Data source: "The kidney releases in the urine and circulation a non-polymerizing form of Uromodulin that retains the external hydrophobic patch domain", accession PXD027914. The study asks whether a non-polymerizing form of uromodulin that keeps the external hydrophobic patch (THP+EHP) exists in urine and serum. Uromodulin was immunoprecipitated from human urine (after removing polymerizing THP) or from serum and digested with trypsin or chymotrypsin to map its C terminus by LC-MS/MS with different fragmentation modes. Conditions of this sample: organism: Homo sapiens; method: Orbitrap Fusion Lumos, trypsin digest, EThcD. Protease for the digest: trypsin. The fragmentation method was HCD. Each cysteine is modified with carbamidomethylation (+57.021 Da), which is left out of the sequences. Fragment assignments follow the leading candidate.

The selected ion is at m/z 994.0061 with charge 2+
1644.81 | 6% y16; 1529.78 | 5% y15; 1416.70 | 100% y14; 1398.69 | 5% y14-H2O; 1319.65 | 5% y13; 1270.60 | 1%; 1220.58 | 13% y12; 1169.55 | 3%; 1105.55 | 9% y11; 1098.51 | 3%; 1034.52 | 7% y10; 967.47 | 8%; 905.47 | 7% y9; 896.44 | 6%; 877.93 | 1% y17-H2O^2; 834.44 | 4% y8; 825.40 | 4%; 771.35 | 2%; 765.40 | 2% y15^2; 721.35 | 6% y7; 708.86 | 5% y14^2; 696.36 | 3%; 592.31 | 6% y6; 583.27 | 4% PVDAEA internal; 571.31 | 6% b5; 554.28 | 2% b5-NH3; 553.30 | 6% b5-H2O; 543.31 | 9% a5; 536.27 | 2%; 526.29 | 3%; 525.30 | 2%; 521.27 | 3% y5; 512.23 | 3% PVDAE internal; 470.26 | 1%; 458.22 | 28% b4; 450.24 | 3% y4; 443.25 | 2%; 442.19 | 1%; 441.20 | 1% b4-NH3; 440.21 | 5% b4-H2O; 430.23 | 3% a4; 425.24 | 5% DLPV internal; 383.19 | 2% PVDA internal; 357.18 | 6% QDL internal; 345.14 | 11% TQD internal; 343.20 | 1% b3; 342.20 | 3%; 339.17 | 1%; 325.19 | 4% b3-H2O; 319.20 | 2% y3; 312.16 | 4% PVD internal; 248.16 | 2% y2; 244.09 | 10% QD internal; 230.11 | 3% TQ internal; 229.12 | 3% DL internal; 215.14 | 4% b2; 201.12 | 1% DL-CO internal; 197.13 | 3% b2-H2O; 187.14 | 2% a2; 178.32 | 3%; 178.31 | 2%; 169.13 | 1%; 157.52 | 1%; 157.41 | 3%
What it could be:
- LTQDLPVDAEALEAAMATK, probability 0.99
Mods: none
Molecular formula: C85H143N21O31S
Matched intensity: 85%
Neutral mass: 1985.998 Da